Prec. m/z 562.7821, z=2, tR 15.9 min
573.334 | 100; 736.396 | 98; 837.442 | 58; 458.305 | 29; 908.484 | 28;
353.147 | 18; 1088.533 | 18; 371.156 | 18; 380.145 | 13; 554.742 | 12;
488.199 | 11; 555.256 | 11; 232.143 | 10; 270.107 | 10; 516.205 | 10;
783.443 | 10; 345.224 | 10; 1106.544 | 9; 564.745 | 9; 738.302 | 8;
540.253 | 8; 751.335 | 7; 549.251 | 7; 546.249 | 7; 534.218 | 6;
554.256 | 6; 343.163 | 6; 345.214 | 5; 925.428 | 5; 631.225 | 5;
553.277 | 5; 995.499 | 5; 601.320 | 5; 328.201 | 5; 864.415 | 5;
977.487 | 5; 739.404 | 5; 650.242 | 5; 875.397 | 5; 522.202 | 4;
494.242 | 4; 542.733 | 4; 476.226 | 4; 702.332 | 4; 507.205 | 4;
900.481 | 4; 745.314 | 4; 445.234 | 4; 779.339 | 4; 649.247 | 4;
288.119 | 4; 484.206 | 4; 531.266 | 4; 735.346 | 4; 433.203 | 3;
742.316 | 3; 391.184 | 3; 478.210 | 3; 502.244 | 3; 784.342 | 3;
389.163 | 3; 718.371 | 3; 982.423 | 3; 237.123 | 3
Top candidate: ESATYDLLGR
Probability: 99%
Next best: n/a
Modified residues: none | Chemical formula: C48H77N13O18 | Calculated monoisotopic mass: 1123.5510 Da | Precursor error: -1.2 ppm | Explained intensity: 60% | Backbone bonds with an ion: 8 of 9 | Observed mass: 1123.550 Da | Order not fixed by the main ion series: G9-R10
Peak labels: 573.334 y5 | 736.396 y6 | 837.442 y7 | 458.305 y4 | 908.484 y8 | 371.156 b4-H2O | 380.145 internal TYD | 232.143 y2 | 270.107 b3-H2O | 345.224 y3 | 534.218 b5-H2O | 995.499 y9 | 328.201 y3-NH3 | 977.487 y9-H2O | 875.397 b8-H2O | 649.247 b6-H2O | 288.119 b3 | 389.163 b4

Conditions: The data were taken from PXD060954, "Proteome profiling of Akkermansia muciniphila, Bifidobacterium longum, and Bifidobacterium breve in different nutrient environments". Species of origin: Akkermansia muciniphila ATCC BAA-835. For digestion, trypsin was used. Instrument used: timsTOF Pro.